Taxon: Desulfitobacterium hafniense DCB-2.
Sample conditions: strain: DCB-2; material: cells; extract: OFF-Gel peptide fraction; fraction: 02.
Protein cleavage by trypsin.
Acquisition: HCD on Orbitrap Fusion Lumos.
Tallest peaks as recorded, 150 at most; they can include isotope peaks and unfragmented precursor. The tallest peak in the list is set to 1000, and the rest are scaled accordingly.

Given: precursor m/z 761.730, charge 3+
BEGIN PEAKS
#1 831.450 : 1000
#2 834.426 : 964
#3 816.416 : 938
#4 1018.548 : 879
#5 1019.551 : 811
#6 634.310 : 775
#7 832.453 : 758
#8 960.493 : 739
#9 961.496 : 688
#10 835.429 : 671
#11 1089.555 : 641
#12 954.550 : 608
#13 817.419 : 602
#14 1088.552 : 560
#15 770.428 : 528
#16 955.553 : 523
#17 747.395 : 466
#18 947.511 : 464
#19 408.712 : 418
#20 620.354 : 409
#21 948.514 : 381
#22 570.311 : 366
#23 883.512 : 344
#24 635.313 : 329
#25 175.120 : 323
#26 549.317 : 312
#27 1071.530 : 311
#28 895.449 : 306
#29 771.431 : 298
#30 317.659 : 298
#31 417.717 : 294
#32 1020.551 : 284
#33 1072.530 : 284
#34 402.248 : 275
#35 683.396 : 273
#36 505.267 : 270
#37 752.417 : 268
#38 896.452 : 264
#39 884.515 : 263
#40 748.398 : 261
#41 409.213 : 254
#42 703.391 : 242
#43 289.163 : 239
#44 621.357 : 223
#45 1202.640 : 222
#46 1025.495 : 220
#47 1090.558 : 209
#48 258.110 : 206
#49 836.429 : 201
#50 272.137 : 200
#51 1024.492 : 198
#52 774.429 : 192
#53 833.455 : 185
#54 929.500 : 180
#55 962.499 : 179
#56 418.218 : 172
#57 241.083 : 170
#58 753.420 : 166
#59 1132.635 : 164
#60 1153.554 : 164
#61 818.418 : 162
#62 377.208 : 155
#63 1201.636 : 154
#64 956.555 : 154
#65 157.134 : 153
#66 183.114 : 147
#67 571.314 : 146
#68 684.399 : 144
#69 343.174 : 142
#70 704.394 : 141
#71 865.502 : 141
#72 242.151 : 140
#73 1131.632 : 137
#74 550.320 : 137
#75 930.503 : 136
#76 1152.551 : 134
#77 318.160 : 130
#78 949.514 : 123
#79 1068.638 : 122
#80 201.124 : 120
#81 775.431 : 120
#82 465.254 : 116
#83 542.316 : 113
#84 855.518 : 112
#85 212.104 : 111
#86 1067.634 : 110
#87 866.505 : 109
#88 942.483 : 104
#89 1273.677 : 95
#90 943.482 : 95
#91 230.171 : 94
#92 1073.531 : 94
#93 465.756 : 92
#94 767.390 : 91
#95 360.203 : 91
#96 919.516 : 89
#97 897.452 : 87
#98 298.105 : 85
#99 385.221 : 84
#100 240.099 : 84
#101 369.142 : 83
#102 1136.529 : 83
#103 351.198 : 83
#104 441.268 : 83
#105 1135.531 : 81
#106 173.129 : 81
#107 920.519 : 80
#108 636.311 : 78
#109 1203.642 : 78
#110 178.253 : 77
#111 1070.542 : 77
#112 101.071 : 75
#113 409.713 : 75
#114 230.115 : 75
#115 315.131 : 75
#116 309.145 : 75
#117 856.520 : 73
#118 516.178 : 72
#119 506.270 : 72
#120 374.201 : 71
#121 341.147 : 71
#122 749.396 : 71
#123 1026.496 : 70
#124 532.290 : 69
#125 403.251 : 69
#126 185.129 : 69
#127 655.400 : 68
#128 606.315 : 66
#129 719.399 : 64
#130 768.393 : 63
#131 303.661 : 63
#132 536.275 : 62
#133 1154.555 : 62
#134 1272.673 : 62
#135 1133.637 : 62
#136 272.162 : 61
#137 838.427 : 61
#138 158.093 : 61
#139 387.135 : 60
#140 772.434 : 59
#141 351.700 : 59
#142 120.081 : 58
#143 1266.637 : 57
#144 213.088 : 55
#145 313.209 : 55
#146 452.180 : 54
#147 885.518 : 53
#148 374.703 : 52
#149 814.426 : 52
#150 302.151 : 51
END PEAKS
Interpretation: [TMT6plex]-M[Oxidation]QEISLAIQEGAM[Oxidation]AFLNR
P(correct): 99%
Also possible: none
Modified residues: a TMT 6/10/11-plex tag on the N-terminus, oxidation on M1 and oxidation on M13 | Theoretical neutral mass: 2282.1602 Da | Explained intensity: 80% | Cleavages seen: 17 of 17 | Source protein: Putative K(+)-stimulated pyrophosphate-energized sodium pump (hppA, B8FXV7) | Taxon: Desulfitobacterium hafniense
Peak labels: 101.071 -> immonium Q, 120.081 -> immonium F, 158.093 -> y1-17, 175.120 -> y1, 230.171 -> whole tag, 240.099 -> EGA-18 internal, 258.110 -> EGA internal, 272.137 -> y2-17, 272.162 -> SLA internal, 289.163 -> y2, 315.131 -> QEG internal, 377.208 -> b1, 385.221 -> y3-17, 402.248 -> y3, 403.251 -> y3 isotope, 441.268 -> b2-64, 505.267 -> b2, 506.270 -> b2 isotope, 532.290 -> y4-17, 549.317 -> y4, 550.320 -> y4 isotope, 570.311 -> b3-64, 571.314 -> b3-64 isotope, 606.315 -> a3, 620.354 -> y5, 621.357 -> y5 isotope, 634.310 -> b3, 635.313 -> b3 isotope, 636.311 -> b3 2nd isotope, 683.396 -> b4-64, 684.399 -> b4-64 isotope, 703.391 -> y6-64, 704.394 -> y6-64 isotope, 719.399 -> a4, 747.395 -> b4, 748.398 -> b4 isotope, 749.396 -> b4 2nd isotope, 767.390 -> y6, 768.393 -> y6 isotope, 770.428 -> b5-64, 771.431 -> b5-64 isotope, 772.434 -> b5-64 2nd isotope, 774.429 -> y7-64, 775.431 -> y7-64 isotope, 816.416 -> b5-18, 817.419 -> b5-18 isotope, 818.418 -> b5-18 2nd isotope, 831.450 -> y8-64, 832.453 -> y8-64 isotope, 833.455 -> y8-64 2nd isotope, 834.426 -> b5, 835.429 -> b5 isotope, 836.429 -> b5 2nd isotope, 838.427 -> y7, 883.512 -> b6-64, 884.515 -> b6-64 isotope, 885.518 -> b6-64 2nd isotope, 895.449 -> y8, 896.452 -> y8 isotope, 897.452 -> y8 2nd isotope, 919.516 -> a6, 920.519 -> a6 isotope, 929.500 -> b6-18, 930.503 -> b6-18 isotope, 947.511 -> b6, 948.514 -> b6 isotope, 949.514 -> b6 2nd isotope, 954.550 -> b7-64, 955.553 -> b7-64 isotope, 956.555 -> b7-64 2nd isotope, 960.493 -> y9-64, 961.496 -> y9-64 isotope, 962.499 -> y9-64 2nd isotope, 1018.548 -> b7, 1019.551 -> b7 isotope, 1020.551 -> b7 2nd isotope, 1024.492 -> y9, 1025.495 -> y9 isotope, 1026.496 -> y9 2nd isotope, 1067.634 -> b8-64, 1068.638 -> b8-64 isotope, 1088.552 -> y10-64, 1089.555 -> y10-64 isotope, 1090.558 -> y10-64 2nd isotope, 1131.632 -> b8, 1132.635 -> b8 isotope, 1133.637 -> b8 2nd isotope, 1135.531 -> y10-17, 1136.529 -> y10-17 isotope, 1152.551 -> y10, 1153.554 -> y10 isotope, 1154.555 -> y10 2nd isotope, 1201.636 -> y11-64, 1202.640 -> y11-64 isotope, 1203.642 -> y11-64 2nd isotope, 1272.673 -> y12-64, 1273.677 -> y12-64 isotope